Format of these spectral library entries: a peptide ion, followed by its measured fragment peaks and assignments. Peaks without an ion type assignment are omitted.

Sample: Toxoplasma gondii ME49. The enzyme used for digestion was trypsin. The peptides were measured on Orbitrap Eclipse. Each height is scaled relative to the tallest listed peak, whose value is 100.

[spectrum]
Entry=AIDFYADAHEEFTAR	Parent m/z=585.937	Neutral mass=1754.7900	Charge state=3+
m/z, интенсивность %, отнесение
157.133, 100, a2
136.075, 44, Y immonium
235.108, 41, int. YA
786.847, 39, y13^2 iso1
889.421, 39, y7
752.358, 34, y6
573.764, 34, y10^2
185.128, 34, b2
1146.524, 30, y10
655.292, 26, y11^2
786.345, 25, y13^2
263.102, 24, int. DF
175.119, 24, y1
1075.484, 23, y9
480.729, 20, y8^2
120.081, 20, F immonium
445.212, 17, y7^2
300.155, 16, b3
494.280, 15, y4
623.320, 14, y5
110.071, 13, H immonium
960.453, 12, y8
350.137, 10, int. YAD
538.241, 9, y9^2
Estimated probability: 0.99

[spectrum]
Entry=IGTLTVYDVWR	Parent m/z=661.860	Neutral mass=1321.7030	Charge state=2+
m/z, интенсивность %, отнесение
938.476, 100, y7
738.357, 49, y5
837.430, 37, y6
1209.618, 26, y10
1051.560, 19, y8
272.161, 19, b3
460.269, 17, y3
254.150, 17, b3-18
136.076, 12, Y immonium
575.297, 10, y4
171.113, 9, b2
567.801, 9, y9-18^2
468.284, 9, b5-18
175.119, 9, y1
361.196, 8, y2
201.124, 7, int. TV
Estimated probability: 0.99

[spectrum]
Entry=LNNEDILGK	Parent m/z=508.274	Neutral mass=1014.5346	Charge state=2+
m/z, интенсивность %, отнесение
86.096, 100, L/I immonium
902.456, 39, y8
788.413, 37, y7
129.102, 33, y1-18
204.134, 29, y2
84.080, 22, K-17 immonium
147.113, 20, y1
317.218, 20, y3
228.135, 19, b2
211.108, 19, b2-17
885.435, 14, y8-17
84.044, 14, E-18 immonium
545.328, 13, y5
130.086, 12, y1-17
102.056, 10, E immonium
187.109, 8, y2-17
472.203, 8, int. NEDI
Estimated probability: 0.99